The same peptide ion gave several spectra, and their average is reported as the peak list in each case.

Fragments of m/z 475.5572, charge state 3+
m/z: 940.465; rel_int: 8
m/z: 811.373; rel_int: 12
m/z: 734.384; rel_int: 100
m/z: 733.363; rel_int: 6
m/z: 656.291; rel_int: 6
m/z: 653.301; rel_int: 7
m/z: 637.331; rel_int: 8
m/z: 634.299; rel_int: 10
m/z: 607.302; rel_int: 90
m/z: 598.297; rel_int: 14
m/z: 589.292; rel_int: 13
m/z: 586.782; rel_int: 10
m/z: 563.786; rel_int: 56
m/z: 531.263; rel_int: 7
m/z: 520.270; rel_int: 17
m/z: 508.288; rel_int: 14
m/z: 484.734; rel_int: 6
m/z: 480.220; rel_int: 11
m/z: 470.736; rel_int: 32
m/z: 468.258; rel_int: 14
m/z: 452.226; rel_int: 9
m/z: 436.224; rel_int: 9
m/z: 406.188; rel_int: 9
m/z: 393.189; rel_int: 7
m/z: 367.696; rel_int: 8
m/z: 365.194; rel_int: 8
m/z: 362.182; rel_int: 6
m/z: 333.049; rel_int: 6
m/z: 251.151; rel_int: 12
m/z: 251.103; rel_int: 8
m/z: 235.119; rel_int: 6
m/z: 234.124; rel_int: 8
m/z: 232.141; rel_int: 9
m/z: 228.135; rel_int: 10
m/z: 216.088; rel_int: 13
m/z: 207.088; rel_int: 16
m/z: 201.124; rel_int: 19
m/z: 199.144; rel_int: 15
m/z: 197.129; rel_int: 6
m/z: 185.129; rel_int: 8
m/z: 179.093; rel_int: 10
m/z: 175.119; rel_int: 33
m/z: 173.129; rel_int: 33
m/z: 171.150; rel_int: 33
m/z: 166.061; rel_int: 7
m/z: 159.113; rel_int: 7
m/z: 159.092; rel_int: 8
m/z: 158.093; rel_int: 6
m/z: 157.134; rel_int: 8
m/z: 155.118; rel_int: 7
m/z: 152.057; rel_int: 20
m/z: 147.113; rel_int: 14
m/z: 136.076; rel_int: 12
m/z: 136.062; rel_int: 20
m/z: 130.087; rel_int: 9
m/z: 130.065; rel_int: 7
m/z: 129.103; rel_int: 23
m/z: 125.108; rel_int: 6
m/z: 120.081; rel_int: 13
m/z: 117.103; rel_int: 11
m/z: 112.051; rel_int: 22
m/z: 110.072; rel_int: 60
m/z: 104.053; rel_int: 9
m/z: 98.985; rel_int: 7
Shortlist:
* LSSVS(ph)HPEYIGR	98%
Modifications: phosphorylation on S5
Elemental formula: C59H94N17O22P
Theoretical neutral mass: 1423.6497 Da
Explained intensity: 52%
Bonds covered: 8 of 11
Stretches of unproven order: S3-S5, Y9-I10
Assigned peaks:
- 175.12: y1 +R
- 232.14: y2 +G
- 508.29: y4 +YI
- 637.33: y5 +E
- 734.38: y6 +P
- 367.70: y6(2+)
- 436.22: y7(2+) +H
- 656.29: y11(2+)
- 201.12: b2 +LS
- 158.09: y1-NH3
- 940.47: y8-H3PO4
- 470.74: y8-H3PO4(2+)
- 520.27: y9-H3PO4(2+)
- 563.79: y10-H3PO4(2+)
- 607.30: y11-H3PO4(2+)
- 173.13: a2
- 235.12: internal HP
- 110.07: imm(H)
- 136.08: imm(Y)

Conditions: Material from Escherichia coli was analysed. Precursor fragmentation: HCD.